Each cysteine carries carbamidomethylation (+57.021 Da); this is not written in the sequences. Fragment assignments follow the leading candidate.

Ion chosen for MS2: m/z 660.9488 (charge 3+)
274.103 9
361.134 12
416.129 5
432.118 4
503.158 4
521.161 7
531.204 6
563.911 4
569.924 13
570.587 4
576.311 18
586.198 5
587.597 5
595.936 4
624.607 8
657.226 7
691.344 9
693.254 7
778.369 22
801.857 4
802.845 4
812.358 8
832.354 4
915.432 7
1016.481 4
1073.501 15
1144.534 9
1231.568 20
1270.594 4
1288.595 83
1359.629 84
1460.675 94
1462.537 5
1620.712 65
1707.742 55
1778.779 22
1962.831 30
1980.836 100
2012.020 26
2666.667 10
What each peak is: 274.103 b3, 361.134 b4, 503.158 b5-H2O, 521.161 b5, 576.311 y6, 691.344 y7, 693.254 b7, 778.369 y8, 801.857 y17-H2O 2+, 915.432 y9, 1016.481 y10, 1073.501 y11, 1144.534 y12, 1231.568 y13, 1270.594 y14-H2O, 1288.595 y14, 1359.629 y15, 1460.675 y16, 1462.537 b16, 1620.712 y17, 1707.742 y18, 1778.779 y19, 1980.836 parent
What it could be: {"SDASCTAGSAGTHSN[Deamidated]GVSTGR": "99%"}
PTMs: deamidation on N15
Molecular formula: C74H121N27O35S
Calculated mass: 1979.8239 Da
Explained intensity: 82%
Bonds covered: 15 of 20
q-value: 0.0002
Protein match: P2X purinoceptor 4 (P2RX4, Q99571)
Taxon: Homo sapiens
Neutral mass: 1979.825 Da

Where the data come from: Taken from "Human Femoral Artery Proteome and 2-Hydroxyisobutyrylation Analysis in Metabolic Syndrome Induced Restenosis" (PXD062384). Organism of origin: Homo sapiens. Tissue ground in liquid nitrogen, lysed in Triton X-100 buffer with protease inhibitors, acetone precipitated, trypsin digested, reduced and alkylated, desalted on Strata X SPE; Khib peptide enrichment for the modification analysis; timsTOF Pro LC-MS/MS. Peptides were generated by digestion with trypsin. The peptides were measured on timsTOF Pro. These are deconvoluted peaks, so an ion of higher charge, the precursor included, can appear at its 1+ m/z.